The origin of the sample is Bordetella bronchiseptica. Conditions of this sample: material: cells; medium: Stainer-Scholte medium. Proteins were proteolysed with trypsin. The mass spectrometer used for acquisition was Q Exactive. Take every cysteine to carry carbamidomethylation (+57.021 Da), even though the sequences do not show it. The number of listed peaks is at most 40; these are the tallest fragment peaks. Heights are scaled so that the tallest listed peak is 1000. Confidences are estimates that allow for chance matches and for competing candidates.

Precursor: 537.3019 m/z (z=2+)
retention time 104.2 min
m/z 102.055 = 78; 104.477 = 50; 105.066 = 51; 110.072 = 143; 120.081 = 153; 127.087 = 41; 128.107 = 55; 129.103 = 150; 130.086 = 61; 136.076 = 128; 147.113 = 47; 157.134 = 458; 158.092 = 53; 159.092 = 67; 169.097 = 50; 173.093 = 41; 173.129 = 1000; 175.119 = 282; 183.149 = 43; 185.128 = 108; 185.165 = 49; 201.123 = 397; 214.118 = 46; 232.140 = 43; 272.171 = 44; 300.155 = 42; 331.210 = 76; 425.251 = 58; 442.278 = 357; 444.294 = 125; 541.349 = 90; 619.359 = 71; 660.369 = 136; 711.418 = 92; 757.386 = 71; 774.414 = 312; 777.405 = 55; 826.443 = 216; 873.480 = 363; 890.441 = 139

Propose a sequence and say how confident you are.
SIVNSELGVR
Estimated probability: 0.99

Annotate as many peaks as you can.
  175.12 y1
  331.21 y3
  444.29 y4
  660.37 y6
  774.41 y7
  873.48 y8
  201.12 b2
  158.09 y1-NH3
  757.39 y7-NH3
  173.13 a2
  214.12 internal VN
  102.06 imm. E
Looks chimeric with: AIDSM[Oxidation]VPIGR/2 at m/z 537.78, with b2 185.13, y2 232.14, b3 300.16, y4 442.28, y5 541.35, y8 890.44